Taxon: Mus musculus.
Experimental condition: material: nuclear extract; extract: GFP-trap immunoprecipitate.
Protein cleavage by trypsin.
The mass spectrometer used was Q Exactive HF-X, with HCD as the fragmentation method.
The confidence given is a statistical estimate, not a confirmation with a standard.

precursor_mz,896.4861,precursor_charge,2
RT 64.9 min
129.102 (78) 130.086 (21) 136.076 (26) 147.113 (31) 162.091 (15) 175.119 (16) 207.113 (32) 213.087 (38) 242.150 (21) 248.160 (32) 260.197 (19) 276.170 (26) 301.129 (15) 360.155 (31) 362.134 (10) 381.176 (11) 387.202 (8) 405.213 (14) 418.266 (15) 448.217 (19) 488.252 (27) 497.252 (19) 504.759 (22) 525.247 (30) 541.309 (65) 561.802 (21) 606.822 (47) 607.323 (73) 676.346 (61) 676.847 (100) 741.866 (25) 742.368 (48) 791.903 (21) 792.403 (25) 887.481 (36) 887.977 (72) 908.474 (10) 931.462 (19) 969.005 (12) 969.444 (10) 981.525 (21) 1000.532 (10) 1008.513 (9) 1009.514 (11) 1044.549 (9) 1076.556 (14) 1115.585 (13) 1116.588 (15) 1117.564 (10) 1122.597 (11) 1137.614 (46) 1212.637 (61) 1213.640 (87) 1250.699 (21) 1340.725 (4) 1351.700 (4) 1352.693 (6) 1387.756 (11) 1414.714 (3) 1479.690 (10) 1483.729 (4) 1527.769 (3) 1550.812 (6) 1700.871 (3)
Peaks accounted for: {"y1-H2O": 129.102, "y1-NH3": 130.086, "Imm-Y": 136.076, "y1": 147.113, "b2": 242.150, "y2": 248.160, "b3-H2O": 387.202, "b3": 405.213, "y4": 418.266, "b4-NH3": 525.247, "prec-H2O^2": 887.481, "prec-NH3^2": 887.977, "y9": 981.525, "y11": 1137.614, "y12": 1250.699, "y13": 1387.756, "y14": 1550.812}
Rank 1: QLYHLGVIEAYSGLTK, probability 0.99
Formula: C83H130N20O24 | Calculated mass: 1790.9567 Da | Error: +0.5 ppm | Cleavages seen: 8 of 15 | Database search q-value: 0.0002 | Protein match: ATP-dependent RNA helicase A (Dhx9, O70133) | Protein positions: 251-266 | Species: Mus musculus
Likely co-fragmented peptide: LEEERHTLITEMVALNPDFKPPADYKPPATR (4+), giving y1 175.119, y5 541.309, b8 1008.513, y10 1115.585, y11 1212.637, y12 1340.725